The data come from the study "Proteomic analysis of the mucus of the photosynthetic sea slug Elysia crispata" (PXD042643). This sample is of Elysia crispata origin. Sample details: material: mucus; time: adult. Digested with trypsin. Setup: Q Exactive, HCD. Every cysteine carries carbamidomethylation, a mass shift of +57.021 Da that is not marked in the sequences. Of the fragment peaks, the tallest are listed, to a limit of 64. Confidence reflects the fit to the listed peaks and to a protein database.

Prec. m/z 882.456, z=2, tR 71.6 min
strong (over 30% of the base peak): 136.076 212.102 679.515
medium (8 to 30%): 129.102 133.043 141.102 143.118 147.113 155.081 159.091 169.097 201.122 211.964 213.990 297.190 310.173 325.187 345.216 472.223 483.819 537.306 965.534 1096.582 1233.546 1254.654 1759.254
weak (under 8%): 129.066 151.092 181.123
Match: NAPNISAMTVVENLYK
ID confidence: probable
Modifications: none; Chemical formula: C77H126N20O25S; Monoisotopic mass: 1762.8924 Da; Intensity explained: 36%; Bond coverage: 6 of 15; Precursor neutral mass: 1762.897 Da; Order not fixed by the main ion series: N1-I5, S6-A7, T9-E12, N13-L14
Identified fragments:
129.102,y1-H2O+
136.076,imm. Y
147.113,y1+
310.173,y2+
325.187,int PNI
537.306,y4+
965.534,y8+
1096.582,y9+
1254.654,y11+